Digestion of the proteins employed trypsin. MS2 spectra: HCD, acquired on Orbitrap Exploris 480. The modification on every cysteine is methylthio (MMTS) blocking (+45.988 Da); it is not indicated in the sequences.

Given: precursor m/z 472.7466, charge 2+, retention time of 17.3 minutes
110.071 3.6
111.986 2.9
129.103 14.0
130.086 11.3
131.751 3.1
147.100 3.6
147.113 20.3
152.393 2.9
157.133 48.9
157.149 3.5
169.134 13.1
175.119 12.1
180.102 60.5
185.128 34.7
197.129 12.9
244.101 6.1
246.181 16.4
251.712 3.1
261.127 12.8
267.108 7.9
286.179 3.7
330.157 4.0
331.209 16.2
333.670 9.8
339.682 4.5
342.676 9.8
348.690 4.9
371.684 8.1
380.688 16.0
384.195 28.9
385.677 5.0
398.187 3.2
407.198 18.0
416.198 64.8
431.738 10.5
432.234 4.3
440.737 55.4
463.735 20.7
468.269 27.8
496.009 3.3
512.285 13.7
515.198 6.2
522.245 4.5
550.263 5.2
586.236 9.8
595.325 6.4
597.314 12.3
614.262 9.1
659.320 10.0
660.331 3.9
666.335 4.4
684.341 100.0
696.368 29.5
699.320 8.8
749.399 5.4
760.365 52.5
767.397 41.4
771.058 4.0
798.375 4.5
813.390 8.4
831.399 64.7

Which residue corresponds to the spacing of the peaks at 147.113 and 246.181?
The residue matching the gap of 99.068 is valine (V), residue mass 99.068.

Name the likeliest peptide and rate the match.
1. IATM[+15.9949]HEVK (0.99)

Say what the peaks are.
416.198 = y(7)^2+; 831.399 = y(7); 760.365 = y(6); 157.133 = a(2); 185.128 = b(2); 696.368 = y(6)-CH4SO; 463.735 = prec-H2O^2+; 147.113 = y(1); 407.198 = y(7)-H2O^2+; 246.181 = y(2); 380.688 = y(6)^2+; 129.103 = y(1)-H2O; 512.285 = y(4); 130.086 = y(1)-NH3; 659.320 = y(5); 699.320 = b(6); 813.390 = y(7)-H2O; 371.684 = y(6)-H2O^2+; 267.108 = int HE; 348.690 = y(6)-CH4SO^2+; 798.375 = b(7); 330.157 = y(5)^2+; 286.179 = b(3); 110.071 = imm(H)
Looks chimeric with: LM[+15.9949]SEHGVR/2 at m/z 472.74, with 175.119 = y(1); 261.127 = b(2); 331.209 = y(3); 468.269 = y(4); 597.314 = y(5); 614.262 = b(5); 684.341 = y(6)